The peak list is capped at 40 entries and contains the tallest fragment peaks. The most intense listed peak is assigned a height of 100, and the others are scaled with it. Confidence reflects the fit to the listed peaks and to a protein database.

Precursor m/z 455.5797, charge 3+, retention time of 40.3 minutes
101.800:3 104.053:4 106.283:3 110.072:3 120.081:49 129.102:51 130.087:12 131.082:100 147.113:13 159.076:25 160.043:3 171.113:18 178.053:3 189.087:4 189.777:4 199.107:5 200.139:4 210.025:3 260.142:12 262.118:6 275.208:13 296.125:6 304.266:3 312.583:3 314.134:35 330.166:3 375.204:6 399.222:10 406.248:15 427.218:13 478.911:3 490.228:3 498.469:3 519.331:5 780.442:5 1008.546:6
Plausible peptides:
  SAPTDLFNIMKK (almost certain, 99%)
Molecular formula: C61H101N15O18S
Calculated monoisotopic mass: 1363.7170 Da
Cleavages seen: 7 of 11
Residues whose order the peaks leave open: S1-A2, P3-T4, D5-L6, F7-N8
Peak annotations:
m/z 147.113: y1
m/z 275.208: y2
m/z 406.248: y3
m/z 519.331: y4
m/z 780.442: y6
m/z 1008.546: y8
m/z 159.076: b2
m/z 129.102: y1-H2O
m/z 130.087: y1-NH3
m/z 131.082: a2
m/z 171.113: PT-CO internal
m/z 199.107: PT internal
m/z 260.142: MK internal
m/z 262.118: FN internal
m/z 296.125: PTD-H2O internal
m/z 314.134: PTD internal
m/z 330.166: TDL internal
m/z 375.204: LFN internal
m/z 427.218: PTDL internal
m/z 490.228: DLFN internal
m/z 104.053: M immonium
m/z 120.081: F immonium

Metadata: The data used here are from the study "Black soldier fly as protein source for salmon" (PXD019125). Sample organism: Salmo salar. The study tested how diets with graded levels of black soldier fly larvae meal or paste, replacing part of the protein of a fishmeal and plant protein control diet, affect gut health, immune response and the skin mucus proteome of pre-smolt Atlantic salmon. Seven diets (two controls, three larvae meal levels, two larvae paste levels) were fed to triplicate tanks for seven weeks, and skin mucus from three fish per diet was analysed by label-free proteomics. Protein digestion was performed with trypsin. Tandem mass spectra were obtained on Q Exactive by means of HCD fragmentation.